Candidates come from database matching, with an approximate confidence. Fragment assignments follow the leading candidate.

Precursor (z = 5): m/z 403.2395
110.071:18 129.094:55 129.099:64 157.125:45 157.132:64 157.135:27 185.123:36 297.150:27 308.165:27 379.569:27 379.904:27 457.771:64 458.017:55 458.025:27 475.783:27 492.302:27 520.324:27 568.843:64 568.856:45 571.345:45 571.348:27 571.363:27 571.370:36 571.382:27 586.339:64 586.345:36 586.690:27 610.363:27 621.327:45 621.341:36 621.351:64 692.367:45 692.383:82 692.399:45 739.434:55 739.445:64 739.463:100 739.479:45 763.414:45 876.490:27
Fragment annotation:
ion	m/z
y(5)	571.363
y(7) +PA	739.445
y(10)(2+) +ATK	520.324
y(11)(2+) +P	568.843
y(11)(3+)	379.569
y(17)(3+)	586.339
b(9)	876.490
y(9)-H2O(2+)	475.783
a(2)	157.132
Imm-H	110.071
y(11)(3+) iso1	379.904
Best hit: LAAGLHLEAPATKPAPAQKK
Estimated confidence: fairly high, 90%
Modified residues: none
Molecular formula: C91H154N26O25
Precursor error: +1.6 ppm
From protein: Ribosomal protein L19 (CHLRE_02g075700v5, A8IA18)
Position in protein: 181-200
Order not shown by the fragments: L1-A3, G4-A9, A11-K13, P14-A15, P16-K20

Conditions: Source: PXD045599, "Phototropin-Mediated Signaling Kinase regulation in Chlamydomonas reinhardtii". This sample is of Chlamydomonas reinhardtii origin. Proteolysis was carried out with trypsin. Instrument = TripleTOF 5600.